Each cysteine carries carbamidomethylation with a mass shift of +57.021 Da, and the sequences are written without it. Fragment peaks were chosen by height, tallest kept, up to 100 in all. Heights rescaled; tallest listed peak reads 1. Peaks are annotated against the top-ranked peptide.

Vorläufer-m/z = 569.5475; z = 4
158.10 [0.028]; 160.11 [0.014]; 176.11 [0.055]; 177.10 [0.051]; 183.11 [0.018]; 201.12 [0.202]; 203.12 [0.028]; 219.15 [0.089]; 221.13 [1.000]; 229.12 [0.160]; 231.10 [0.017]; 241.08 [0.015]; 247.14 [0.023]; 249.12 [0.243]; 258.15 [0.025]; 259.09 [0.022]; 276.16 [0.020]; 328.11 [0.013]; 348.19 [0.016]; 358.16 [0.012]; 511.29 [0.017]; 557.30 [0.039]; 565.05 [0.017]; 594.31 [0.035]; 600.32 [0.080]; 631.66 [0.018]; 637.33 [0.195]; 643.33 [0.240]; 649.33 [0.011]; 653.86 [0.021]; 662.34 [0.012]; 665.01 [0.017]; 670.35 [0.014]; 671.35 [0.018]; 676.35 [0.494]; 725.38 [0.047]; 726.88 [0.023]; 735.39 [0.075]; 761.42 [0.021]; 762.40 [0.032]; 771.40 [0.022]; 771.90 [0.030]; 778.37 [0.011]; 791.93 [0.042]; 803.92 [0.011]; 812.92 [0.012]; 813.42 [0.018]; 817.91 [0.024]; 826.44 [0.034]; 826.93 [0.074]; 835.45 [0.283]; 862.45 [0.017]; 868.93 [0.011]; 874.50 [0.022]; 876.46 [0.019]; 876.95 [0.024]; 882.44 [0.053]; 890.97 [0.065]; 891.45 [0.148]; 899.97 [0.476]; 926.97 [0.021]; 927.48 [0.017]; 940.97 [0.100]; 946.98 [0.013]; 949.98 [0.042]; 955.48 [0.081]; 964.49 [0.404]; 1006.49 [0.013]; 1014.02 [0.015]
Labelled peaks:
276.16 y2
761.42 y6
874.50 y7
511.29 y8 2+
653.86 y10 2+
735.39 y11 2+
791.93 y12 2+
835.45 y13 2+
557.30 y13 3+
899.97 y14 2+
600.32 y14 3+
964.49 y15 2+
643.33 y15 3+
1014.02 y16 2+
676.35 y16 3+
725.38 y17 3+
249.12 b2
348.19 b3
258.15 y2-H2O
726.88 y11-NH3 2+
826.44 y13-H2O 2+
890.97 y14-H2O 2+
955.48 y15-H2O 2+
891.45 b14-H2O 2+
221.13 a2
565.05 prec-H2O 4+
183.11 int. SI-H2O
201.12 int. SI
219.15 int. FV-CO
229.12 int. VE
231.10 int. EE-CO
241.08 int. EE-H2O
247.14 int. FV
259.09 int. EE
358.16 int. VEE
Likeliest peptide: TFVEESIYREFLERTVEK - near certain, 99%
Modified residues: none
Molecular formula: C103H159N25O33
Explained intensity: 81%
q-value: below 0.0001
Protein's organism: Mus musculus
Observed mass: 2274.161 Da
Residues whose order the peaks leave open: R9-E10, E13-V16, E17-K18

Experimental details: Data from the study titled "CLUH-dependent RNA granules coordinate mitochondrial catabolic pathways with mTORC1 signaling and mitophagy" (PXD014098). Sample from Mus musculus. The study asks how the mRNA-binding protein CLUH organises mitochondrial metabolism in liver cells in response to nutrients. Label-free proteomics compared primary hepatocytes from liver-specific Cluh knockout mice and wild-type littermates, under basal glucose-rich medium and after 2 h of HBSS starvation. Experimental condition: material: primary hepatocytes; genotype: liver-specific Cluh knockout. Digestion protease: trypsin. Spectra from Q Exactive, fragmentation method HCD.